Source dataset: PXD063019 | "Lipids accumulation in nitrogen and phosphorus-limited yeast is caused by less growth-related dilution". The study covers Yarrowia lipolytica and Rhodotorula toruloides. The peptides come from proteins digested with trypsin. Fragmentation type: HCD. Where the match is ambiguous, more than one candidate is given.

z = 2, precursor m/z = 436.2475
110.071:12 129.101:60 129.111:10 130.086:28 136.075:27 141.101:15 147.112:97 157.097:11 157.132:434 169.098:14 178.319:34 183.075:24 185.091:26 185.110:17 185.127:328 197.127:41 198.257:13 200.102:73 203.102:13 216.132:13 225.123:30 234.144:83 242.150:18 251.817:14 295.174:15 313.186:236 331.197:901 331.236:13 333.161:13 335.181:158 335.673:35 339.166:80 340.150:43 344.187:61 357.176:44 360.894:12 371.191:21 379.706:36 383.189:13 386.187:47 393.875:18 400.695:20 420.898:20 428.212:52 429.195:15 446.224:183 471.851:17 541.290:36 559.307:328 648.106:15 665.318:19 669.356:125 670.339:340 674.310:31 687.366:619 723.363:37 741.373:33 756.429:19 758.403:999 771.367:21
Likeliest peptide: IAQLDPSK
Assignment confidence: very strong, 99%
Could also be: nothing close
PTMs: none
Calculated monoisotopic mass: 870.4811 Da
Intensity explained: 88%
Bond coverage: 7 of 7
Source protein: BY PROTMAP: gi|647401616|emb|CDR47978.1| RHTO0S15e04522g1_1 [Rhodosporidium toruloides] (FGENESH: predicted gene_7.352, A0A0K3CLL9)
Location: 20-27
Neutral mass: 870.480 Da
Order taken from the database: none
Peak labels: 147.112 = y1+, 234.144 = y2+, 331.197 = y3+, 446.224 = y4+, 559.307 = y5+, 687.366 = y6+, 344.187 = y6++, 758.403 = y7+, 379.706 = y7++, 185.127 = b2+, 313.186 = b3+, 129.101 = y1-H2O+, 130.086 = y1-NH3+, 216.132 = y2-H2O+, 428.212 = y4-H2O+, 429.195 = y4-NH3+, 669.356 = y6-H2O+, 670.339 = y6-NH3+, 335.181 = y6-H2O++, 335.673 = y6-NH3++, 741.373 = y7-NH3+, 371.191 = y7-NH3++, 295.174 = b3-H2O+, 157.132 = a2+, 157.097 = internal PS-CO, 185.091 = internal PS, 200.102 = internal AQ, 242.150 = internal QL, 357.176 = internal QLD